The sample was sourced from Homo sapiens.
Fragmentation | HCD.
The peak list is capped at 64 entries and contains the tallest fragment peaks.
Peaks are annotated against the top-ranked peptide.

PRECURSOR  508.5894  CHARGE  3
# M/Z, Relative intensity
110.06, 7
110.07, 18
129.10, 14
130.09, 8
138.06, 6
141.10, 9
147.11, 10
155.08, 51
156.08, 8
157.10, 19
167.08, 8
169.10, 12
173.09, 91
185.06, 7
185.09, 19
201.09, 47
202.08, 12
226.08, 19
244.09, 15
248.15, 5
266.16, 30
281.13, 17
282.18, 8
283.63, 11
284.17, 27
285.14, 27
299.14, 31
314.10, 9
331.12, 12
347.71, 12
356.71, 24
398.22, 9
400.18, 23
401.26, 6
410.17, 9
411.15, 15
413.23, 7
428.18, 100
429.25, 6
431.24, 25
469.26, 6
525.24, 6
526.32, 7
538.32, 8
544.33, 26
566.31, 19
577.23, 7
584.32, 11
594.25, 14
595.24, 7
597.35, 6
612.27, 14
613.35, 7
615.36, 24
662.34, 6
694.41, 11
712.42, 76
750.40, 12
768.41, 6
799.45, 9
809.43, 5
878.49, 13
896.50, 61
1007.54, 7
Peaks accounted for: 110.07: imm H; 129.10: y1-H2O; 130.09: y1-NH3; 141.10: internal PA-CO; 147.11: y1; 157.10: internal PS-CO; 167.08: internal PS-H2O; 169.10: internal PA; 173.09: a2; 185.09: internal PS; 201.09: b2; 202.08: internal SN; 226.08: internal NE-H2O; 244.09: internal NE; 266.16: y2-H2O; 281.13: internal PSN-H2O; 282.18: internal PAL; 284.17: y2; 285.14: internal FH; 299.14: internal PSN; 331.12: internal SNE; 356.71: y6²⁺; 398.22: internal LFH; 413.23: y3-H2O; 428.18: internal EPSN; 429.25: internal PALF; 431.24: y3; 469.26: internal ALFH; 525.24: internal PSNEP; 526.32: y4-H2O; 544.33: y4; 566.31: internal PALFH; 612.27: internal PSNEPS; 615.36: y5; 662.34: y12²⁺; 712.42: y6; 799.45: y7; 878.49: y8-H2O; 896.50: y8; 1007.54: y9-H2O
Hits:
- AEPSNEPSPALFHK (0.99)
Chemical formula: C68H102N18O22
Calculated mass: 1522.7416 Da
Explained intensity: 77%
Bonds covered: 9 of 13
Species: Homo sapiens
Residues whose order the peaks leave open: A1-E2, P3-E6